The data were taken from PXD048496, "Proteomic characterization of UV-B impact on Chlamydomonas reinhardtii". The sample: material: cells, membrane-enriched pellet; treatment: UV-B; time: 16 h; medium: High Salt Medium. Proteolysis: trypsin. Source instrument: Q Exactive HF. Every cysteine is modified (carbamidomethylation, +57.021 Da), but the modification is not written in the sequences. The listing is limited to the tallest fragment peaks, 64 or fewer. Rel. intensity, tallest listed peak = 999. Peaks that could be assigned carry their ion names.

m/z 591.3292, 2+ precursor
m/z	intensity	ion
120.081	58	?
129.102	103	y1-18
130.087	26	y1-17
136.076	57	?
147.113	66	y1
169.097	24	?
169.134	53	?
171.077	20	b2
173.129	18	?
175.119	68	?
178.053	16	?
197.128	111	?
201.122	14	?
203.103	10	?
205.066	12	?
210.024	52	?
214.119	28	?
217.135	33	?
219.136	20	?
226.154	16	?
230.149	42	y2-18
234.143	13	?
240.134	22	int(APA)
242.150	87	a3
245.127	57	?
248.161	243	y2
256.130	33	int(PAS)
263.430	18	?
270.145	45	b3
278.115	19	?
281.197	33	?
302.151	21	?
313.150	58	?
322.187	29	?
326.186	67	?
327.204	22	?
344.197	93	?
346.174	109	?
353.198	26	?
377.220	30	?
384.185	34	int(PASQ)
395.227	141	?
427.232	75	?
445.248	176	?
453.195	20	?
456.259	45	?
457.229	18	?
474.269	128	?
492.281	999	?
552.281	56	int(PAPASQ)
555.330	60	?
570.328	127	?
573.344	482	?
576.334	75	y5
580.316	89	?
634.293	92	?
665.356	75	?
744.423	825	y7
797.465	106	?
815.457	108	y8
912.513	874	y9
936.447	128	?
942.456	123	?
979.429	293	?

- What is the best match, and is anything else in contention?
  [Acetyl]-AGVPAPASQLTK
Certainty: firm, 99%

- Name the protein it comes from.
  Phototropin (PHOT, Q8LPD9), residues 2 to 13.